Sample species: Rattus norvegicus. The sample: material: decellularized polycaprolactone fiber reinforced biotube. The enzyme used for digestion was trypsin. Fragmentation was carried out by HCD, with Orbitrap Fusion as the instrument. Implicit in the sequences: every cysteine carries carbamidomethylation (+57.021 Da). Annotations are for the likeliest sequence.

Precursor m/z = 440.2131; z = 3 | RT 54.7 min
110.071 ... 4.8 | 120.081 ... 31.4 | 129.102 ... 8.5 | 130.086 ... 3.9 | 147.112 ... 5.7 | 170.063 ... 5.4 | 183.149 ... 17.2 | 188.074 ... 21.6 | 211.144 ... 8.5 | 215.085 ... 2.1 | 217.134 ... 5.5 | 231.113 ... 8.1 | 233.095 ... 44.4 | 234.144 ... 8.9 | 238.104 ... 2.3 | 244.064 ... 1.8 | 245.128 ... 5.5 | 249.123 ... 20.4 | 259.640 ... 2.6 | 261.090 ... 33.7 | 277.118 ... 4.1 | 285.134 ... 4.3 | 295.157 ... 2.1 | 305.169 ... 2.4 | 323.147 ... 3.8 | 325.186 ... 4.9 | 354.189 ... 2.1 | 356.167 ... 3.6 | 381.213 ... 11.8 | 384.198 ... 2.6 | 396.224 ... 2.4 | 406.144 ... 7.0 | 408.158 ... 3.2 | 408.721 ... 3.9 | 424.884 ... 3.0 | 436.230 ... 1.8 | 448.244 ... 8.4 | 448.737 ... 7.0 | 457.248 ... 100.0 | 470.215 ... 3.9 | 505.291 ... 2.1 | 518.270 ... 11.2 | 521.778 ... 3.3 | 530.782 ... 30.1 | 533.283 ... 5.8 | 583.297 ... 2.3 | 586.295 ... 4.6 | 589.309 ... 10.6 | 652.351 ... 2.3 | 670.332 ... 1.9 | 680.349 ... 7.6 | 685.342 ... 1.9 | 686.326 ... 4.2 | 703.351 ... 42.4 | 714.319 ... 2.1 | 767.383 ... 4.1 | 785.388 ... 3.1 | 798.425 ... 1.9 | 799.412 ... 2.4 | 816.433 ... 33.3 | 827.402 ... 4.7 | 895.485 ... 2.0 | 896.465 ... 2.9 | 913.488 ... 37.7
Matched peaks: 147.112: y1; 234.144: y2; 381.213: y3; 518.270: y4; 259.640: y4++; 589.309: y5; 295.157: y5++; 703.351: y6; 816.433: y7; 408.721: y7++; 913.488: y8; 457.248: y8++; 305.169: y8+++; 530.782: y9++; 354.189: y9+++; 586.295: y10++; 406.144: b3; 129.102: y1-H2O; 130.086: y1-NH3; 685.342: y6-H2O; 686.326: y6-NH3; 798.425: y7-H2O; 799.412: y7-NH3; 895.485: y8-H2O; 896.465: y8-NH3; 448.244: y8-H2O++; 448.737: y8-NH3++; 521.778: y9-H2O++; 183.149: internal-PL-CO; 211.144: internal-PL; 217.134: internal-FP-CO; 245.128: internal-FP; 285.134: internal-HF; 323.147: internal-NAH; 325.186: internal-PLN; 396.224: internal-PLNA; 436.230: internal-LNAH; 470.215: internal-NAHF; 533.283: internal-PLNAH; 680.349: internal-PLNAHF; 110.071: imm. H; 120.081: imm. F
Putative peptide: M(+15.99)E(-18.01)FPLNAHFSK
Conf.: very likely
Mods: oxidation on M1 and dehydration on E2 | Molecular formula: C61H87N15O16S | Calculated monoisotopic mass: 1317.6176 Da | Explained intensity: 72% | Cleavages seen: 10 of 10